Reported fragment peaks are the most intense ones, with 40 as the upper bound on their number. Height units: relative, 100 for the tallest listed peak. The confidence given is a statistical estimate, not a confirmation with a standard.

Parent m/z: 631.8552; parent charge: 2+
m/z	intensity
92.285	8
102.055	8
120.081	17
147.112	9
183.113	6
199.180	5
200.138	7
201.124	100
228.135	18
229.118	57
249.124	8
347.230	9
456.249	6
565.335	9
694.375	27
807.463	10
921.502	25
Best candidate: DLLNIEAFSLK (high, 99%)
Mods: none | Mass error: +3.2 ppm | Intensity explained: 92% | Cleavages seen: 7 of 10 | Precursor neutral mass: 1261.696 Da | Residues whose order the peaks leave open: D1-L2, A7-F8, S9-L10
Annotation:
102.055	immonium E
120.081	immonium F
147.112	y1
200.138	internal LN-CO
201.124	a2
228.135	internal LN
229.118	b2
347.230	y3
456.249	b4
565.335	y5
694.375	y6
807.463	y7
921.502	y8

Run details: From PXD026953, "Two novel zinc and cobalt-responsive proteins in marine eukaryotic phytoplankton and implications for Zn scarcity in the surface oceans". The sample: organism: Thalassiosira pseudonana; strain: CCMP1335; material: whole cells; treatment: zinc added (no cobalt); time: log phase; medium: EDTA-buffered trace metal seawater medium. Proteolysis: trypsin. Measurements were performed with Q Exactive as the instrument.